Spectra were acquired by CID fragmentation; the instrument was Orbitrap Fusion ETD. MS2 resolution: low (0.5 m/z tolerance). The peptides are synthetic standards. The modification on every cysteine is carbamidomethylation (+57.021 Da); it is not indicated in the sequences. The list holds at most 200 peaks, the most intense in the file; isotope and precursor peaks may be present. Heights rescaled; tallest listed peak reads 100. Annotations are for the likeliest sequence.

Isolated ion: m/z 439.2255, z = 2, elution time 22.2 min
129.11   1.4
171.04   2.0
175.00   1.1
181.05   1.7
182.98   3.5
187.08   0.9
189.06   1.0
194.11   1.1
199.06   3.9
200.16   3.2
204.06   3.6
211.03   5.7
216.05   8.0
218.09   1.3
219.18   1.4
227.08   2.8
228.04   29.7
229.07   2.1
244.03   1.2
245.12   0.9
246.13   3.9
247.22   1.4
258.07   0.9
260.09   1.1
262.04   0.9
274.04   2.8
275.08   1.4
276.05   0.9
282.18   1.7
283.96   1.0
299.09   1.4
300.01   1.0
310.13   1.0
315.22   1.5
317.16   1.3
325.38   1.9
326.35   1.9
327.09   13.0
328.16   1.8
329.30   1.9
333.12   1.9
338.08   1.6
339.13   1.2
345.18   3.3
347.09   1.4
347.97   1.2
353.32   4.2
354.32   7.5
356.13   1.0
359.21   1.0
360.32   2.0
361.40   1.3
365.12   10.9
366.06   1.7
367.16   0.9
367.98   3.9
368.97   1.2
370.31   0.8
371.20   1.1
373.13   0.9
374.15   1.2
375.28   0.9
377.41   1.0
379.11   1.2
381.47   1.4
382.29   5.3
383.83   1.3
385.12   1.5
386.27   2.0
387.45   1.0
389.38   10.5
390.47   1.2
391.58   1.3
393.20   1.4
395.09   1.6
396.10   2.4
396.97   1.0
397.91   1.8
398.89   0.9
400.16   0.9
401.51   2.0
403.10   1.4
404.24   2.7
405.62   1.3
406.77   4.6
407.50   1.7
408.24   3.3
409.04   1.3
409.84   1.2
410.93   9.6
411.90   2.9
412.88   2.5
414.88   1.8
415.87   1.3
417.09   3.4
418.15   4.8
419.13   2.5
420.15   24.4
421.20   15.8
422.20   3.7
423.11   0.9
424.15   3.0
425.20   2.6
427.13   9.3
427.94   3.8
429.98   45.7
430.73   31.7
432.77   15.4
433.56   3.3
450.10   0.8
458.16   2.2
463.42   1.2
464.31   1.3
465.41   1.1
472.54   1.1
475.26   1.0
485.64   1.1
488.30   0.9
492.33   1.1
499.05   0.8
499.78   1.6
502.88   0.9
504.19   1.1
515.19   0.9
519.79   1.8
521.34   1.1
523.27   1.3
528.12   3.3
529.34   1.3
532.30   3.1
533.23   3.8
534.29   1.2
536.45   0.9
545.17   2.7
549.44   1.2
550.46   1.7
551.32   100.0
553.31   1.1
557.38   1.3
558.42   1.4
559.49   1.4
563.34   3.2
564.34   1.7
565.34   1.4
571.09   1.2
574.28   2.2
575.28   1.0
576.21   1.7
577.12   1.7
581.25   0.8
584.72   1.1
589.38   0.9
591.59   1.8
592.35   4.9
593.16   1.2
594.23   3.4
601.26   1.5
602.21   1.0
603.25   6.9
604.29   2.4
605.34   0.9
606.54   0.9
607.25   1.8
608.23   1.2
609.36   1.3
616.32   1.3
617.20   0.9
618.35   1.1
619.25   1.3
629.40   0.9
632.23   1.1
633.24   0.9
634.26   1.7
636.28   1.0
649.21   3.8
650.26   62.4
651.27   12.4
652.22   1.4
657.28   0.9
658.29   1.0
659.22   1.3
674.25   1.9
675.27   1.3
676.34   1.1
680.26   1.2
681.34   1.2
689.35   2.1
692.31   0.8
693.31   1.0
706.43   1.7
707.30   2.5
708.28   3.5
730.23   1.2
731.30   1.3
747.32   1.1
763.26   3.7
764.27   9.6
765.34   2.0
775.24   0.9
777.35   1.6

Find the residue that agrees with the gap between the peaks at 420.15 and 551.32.
The spacing of 131.17 matches methionine (M), whose residue mass is 131.04.

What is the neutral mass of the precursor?
The calculation (m/z − 1.00728) × 2 returns 876.436 Da.

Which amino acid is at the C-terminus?
Lysine [K].

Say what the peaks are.
204.06 y2 +GK
420.15 y4 +SE
551.32 y5 +M
650.26 y6 +V
764.27 y7 +N
228.04 b2 +LN
327.09 b3 +V
458.16 b4 +M
545.17 b5 +S
533.23 y5-H2O
211.03 b2-NH3
528.12 b5-NH3
429.98 precursor-H2O++
534.29 y5-H2O isotope
651.27 y6 isotope
765.34 y7 isotope

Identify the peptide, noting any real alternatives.
LNVMSEGK
Chance of being right: 0.99
Runners-up: nothing close

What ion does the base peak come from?
Assignment for m/z 551.32: y5, i.e. the last 5 residues (MSEGK), charge 1+.

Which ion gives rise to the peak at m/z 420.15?
At m/z 420.15 the ion is y4, which denotes the last 4 residues (SEGK), charge 1+.